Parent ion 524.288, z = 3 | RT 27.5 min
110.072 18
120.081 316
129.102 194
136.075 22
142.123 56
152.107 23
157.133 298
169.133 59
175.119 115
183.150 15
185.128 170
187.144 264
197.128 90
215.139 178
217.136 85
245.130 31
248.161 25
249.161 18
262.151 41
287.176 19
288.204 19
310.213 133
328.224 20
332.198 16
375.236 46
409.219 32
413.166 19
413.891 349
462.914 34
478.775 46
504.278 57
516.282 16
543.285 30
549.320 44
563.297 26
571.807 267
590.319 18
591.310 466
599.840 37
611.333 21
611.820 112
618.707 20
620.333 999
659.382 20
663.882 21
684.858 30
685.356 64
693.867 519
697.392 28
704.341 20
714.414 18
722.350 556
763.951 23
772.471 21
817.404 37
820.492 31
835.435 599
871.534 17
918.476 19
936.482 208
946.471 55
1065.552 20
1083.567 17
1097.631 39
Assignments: y1 175.119; y5 714.414; y7(2+) 478.775; y9(2+) 571.807; y10(2+) 620.333; y10(3+) 413.891; y11(2+) 693.867; y11(3+) 462.914; b2 185.128; b3 332.198; y5-NH3 697.392; y9-NH3(2+) 563.297; y10-H2O(2+) 611.333; y11-H2O(2+) 684.858; y11-NH3(2+) 685.356; b11-H2O(2+) 611.820; a2 157.133; internal FP 245.130; internal PGEE 413.166; imm(H) 110.072; imm(F) 120.081
Best candidate: AIFPGEELHFVRR
Reliability: 0.99
Next best: none found
Molecular formula: C73H111N21O18
Backbone bonds with an ion: 6 of 12
Source protein: Lipoate-protein ligase A-like protein (Amuc_1526, B2ULG0)
Observed mass: 1569.842 Da
Probably co-isolated: LTLMSESLR, 2+, precursor 525.29. Ions: b2 215.139; y2 288.204; b3 328.224; y3 375.236; y4 504.278; y5 591.310; y6 722.350; y7 835.435; y8 936.482

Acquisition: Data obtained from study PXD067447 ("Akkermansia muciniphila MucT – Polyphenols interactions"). Material from Akkermansia muciniphila ATCC BAA-835 was analysed. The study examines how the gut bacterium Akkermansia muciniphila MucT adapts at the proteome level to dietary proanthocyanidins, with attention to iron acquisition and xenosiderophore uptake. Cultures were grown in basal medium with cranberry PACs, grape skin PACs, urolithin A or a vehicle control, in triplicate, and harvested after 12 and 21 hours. The sample: strain: MucT (ATCC BAA-835); material: cells; medium: basal medium; treatment: vehicle control; time: 12 h. Peptides were produced with trypsin as the protease. Peptides were fragmented with HCD and the spectra were recorded on Orbitrap Exploris 480.